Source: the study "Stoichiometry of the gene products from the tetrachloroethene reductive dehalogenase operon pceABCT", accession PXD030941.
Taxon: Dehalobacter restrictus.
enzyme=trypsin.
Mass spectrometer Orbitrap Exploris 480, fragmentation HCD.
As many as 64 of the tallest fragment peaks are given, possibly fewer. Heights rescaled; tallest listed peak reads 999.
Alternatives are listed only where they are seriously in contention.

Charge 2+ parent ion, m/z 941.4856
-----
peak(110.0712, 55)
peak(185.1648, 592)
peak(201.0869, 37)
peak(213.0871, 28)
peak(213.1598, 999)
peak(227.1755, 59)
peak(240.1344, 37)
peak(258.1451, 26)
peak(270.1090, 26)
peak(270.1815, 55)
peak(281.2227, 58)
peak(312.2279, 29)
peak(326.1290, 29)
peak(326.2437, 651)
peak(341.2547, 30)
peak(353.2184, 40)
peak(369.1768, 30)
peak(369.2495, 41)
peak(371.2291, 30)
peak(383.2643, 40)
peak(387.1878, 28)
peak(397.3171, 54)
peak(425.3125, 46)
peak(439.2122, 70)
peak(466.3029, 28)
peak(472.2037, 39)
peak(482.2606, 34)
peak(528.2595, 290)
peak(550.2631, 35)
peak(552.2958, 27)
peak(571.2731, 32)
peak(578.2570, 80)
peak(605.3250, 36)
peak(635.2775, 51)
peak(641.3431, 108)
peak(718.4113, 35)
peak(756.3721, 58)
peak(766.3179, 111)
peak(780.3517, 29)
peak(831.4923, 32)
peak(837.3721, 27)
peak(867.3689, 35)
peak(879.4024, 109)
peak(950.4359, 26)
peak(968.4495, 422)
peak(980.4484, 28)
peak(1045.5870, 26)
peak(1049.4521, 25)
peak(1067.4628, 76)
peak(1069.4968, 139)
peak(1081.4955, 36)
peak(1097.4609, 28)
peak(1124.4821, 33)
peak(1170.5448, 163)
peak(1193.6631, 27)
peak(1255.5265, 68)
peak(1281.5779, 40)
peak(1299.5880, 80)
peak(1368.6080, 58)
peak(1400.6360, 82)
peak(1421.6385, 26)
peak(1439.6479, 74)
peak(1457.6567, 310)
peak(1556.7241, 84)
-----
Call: VILVGTETTPDDIHGMLA
Assignment confidence: 0.99
Modifications: none
Bonds covered: 11 of 17
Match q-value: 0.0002
Source protein: Pyruvate, phosphate dikinase (GQ588_03370, A0A857DGC1)
Protein's organism: Dehalobacter restrictus
Stretches of unproven order: V1-I2, P10-D11, H14-A18
What each peak is: b2 (213.1598) | b3 (326.2437) | a2 (185.1648) | y9 (968.4495) | y14 (1457.6567) | y5 (528.2595) | y11 (1170.5448) | y10 (1069.4968) | y6 (641.3431) | y15 (1556.7241) | y13 (1400.6360) | y12 (1299.5880) | int. PDDIH (578.2570) | y14-H2O (1439.6479) | int. IHGM (439.2122) | int. IL (227.1755) | y7 (756.3721) | int. LVG (270.1815) | imm H (110.0712) | a4 (397.3171) | int. PDDIHG (635.2775) | b4 (425.3125) | int. ILVG (383.2643) | y12-H2O (1281.5779) | int. VGT-H2O (240.1344) | int. LVGT (371.2291) | int. HGM (326.1290) | int. PD (213.0871) | int. VGTE (387.1878) | y9-H2O (950.4359) | int. VGT (258.1451)